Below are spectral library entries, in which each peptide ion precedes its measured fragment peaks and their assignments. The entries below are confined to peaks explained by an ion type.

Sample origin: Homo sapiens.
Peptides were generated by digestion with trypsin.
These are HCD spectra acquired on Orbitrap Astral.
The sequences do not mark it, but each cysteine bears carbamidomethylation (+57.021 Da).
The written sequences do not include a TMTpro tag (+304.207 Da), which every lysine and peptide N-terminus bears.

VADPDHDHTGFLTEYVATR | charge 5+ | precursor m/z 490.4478
peak 110.071 / 19 "H immonium"
peak 120.081 / 58 "F immonium"
peak 136.076 / 40 "Y immonium"
peak 158.092 / 5 "y1-NH3"
peak 159.077 / 9 "internal-TG"
peak 175.118 / 9 "y1"
peak 185.093 / 4 "internal-DP-CO"
peak 213.086 / 5 "internal-DP"
peak 223.642 / 5 "y4^2"
peak 239.112 / 4 "internal-HT"
peak 253.093 / 4 "internal-DH"
peak 259.140 / 6 "y2-NH3"
peak 293.112 / 6 "internal-EY"
peak 347.204 / 41 "y3"
peak 350.145 / 6 "internal-PDH"
peak 376.289 / 3 "a1"
peak 397.861 / 20 "b8^3"
peak 404.281 / 30 "b1"
peak 431.550 / 6 "b9^3"
peak 446.272 / 19 "y4"
peak 465.171 / 4 "internal-DPDH"
peak 475.323 / 19 "b2"
peak 499.574 / 13 "b11^3"
peak 527.759 / 22 "b7^2"
peak 587.285 / 4 "b8-H2O^2"
peak 590.346 / 100 "b3"
peak 602.230 / 5 "internal-PDHDH"
peak 609.334 / 3 "y5"
peak 675.321 / 15 "b10^2"
peak 748.859 / 13 "b11^2"
peak 802.423 / 20 "b5"
peak 805.399 / 3 "b12^2"
peak 846.917 / 7 "b13-H2O^2"
peak 911.432 / 4 "b14-H2O^2"
peak 920.445 / 6 "b14^2"
peak 939.493 / 5 "b6"
peak 1054.512 / 5 "b7"
Est. probability: 99%

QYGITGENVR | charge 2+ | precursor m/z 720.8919
peak 158.092 / 20 "y1-NH3"
peak 175.119 / 100 "y1"
peak 257.160 / 9 "y2-NH3"
peak 274.187 / 21 "y2"
peak 301.114 / 9 "internal-GEN"
peak 305.215 / 42 "tag ion"
peak 371.203 / 20 "y3-NH3"
peak 388.229 / 61 "y3"
peak 400.185 / 8 "internal-GENV"
peak 402.161 / 8 "internal-TGEN"
peak 405.277 / 28 "a1"
peak 433.272 / 62 "b1"
peak 557.269 / 7 "y5-NH3"
peak 568.343 / 13 "a2"
peak 574.297 / 20 "y5"
peak 596.337 / 21 "b2"
peak 653.355 / 28 "b3"
peak 675.341 / 35 "y6"
peak 712.375 / 21 "precursor-NH3^2"
peak 738.450 / 23 "a4"
peak 766.439 / 38 "b4"
peak 788.428 / 18 "y7"
peak 828.422 / 9 "y8-NH3"
peak 845.448 / 42 "y8"
peak 867.491 / 14 "b5"
peak 924.517 / 13 "b6"
peak 991.478 / 8 "y9-NH3"
peak 1008.510 / 76 "y9"
peak 1053.554 / 22 "b7"
peak 1150.563 / 11 "b8-NH3"
peak 1167.593 / 21 "b8"
Est. probability: 99%

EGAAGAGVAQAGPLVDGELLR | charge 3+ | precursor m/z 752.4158
peak 155.082 / 9 "internal-GP"
peak 157.098 / 5 "internal-GV"
peak 175.119 / 26 "y1"
peak 183.149 / 10 "internal-PL-CO"
peak 186.087 / 10 "internal-GAG"
peak 200.102 / 19 "internal-AQ"
peak 211.144 / 5 "internal-PL"
peak 257.125 / 5 "internal-QAG"
peak 268.168 / 7 "internal-GPL"
peak 271.175 / 3 "y2-NH3"
peak 272.123 / 3 "internal-VDG"
peak 305.213 / 6 "tag ion"
peak 339.203 / 5 "internal-AGPL"
peak 367.232 / 3 "internal-GPLV"
peak 401.287 / 9 "y3"
peak 425.239 / 4 "internal-PLVD"
peak 434.259 / 5 "b1"
peak 491.279 / 5 "b2"
peak 534.324 / 4 "a3"
peak 562.315 / 21 "b3"
peak 570.323 / 3 "y11^2"
peak 587.351 / 42 "y5"
peak 611.304 / 3 "internal-PLVDGE"
peak 615.341 / 3 "b4-H2O"
peak 625.351 / 6 "y12-H2O^2"
peak 633.353 / 20 "b4"
peak 690.372 / 40 "b5"
peak 702.378 / 13 "y6"
peak 733.413 / 4 "a6"
peak 761.411 / 26 "b6"
peak 790.433 / 3 "a7"
peak 801.447 / 17 "y7"
peak 818.434 / 100 "b7"
peak 889.511 / 7 "a8"
peak 914.531 / 5 "y8"
peak 917.507 / 10 "b8"
peak 988.538 / 9 "b9"
peak 994.550 / 4 "y9-NH3"
peak 1011.582 / 33 "y9"
peak 1051.579 / 4 "y10-NH3"
peak 1068.600 / 58 "y10"
peak 1116.595 / 5 "b10"
peak 1139.642 / 26 "y11"
peak 1244.656 / 3 "b12"
peak 1250.684 / 8 "y12-NH3"
peak 1267.700 / 15 "y12"
peak 1338.730 / 6 "y13"
Est. probability: 99%

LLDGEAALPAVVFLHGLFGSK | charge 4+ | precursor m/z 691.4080
peak 120.081 / 23 "F immonium"
peak 268.164 / 45 "internal-PAV"
peak 367.232 / 24 "internal-PAVV"
peak 381.250 / 16 "internal-LPAV"
peak 388.230 / 14 "y8^3"
peak 418.299 / 44 "b1"
peak 516.304 / 28 "y7-H2O^2"
peak 525.304 / 13 "y7^2"
peak 531.385 / 20 "b2"
peak 538.352 / 25 "y2"
peak 559.333 / 19 "y13^3"
peak 577.358 / 24 "y3-H2O"
peak 581.844 / 17 "y8^2"
peak 595.376 / 16 "y3"
peak 646.408 / 41 "b3"
peak 703.441 / 49 "b4"
peak 742.441 / 30 "y4"
peak 814.467 / 27 "b5-H2O"
peak 832.479 / 100 "b5"
peak 838.496 / 36 "y13^2"
peak 855.525 / 23 "y5"
peak 895.039 / 24 "y14^2"
peak 903.509 / 30 "b6"
peak 912.550 / 57 "y6"
peak 1031.598 / 24 "y7-H2O"
peak 1162.701 / 15 "y8"
peak 1292.746 / 34 "y9-NH3"
peak 1309.766 / 12 "y9"
peak 1408.819 / 15 "y10"
Est. probability: 99%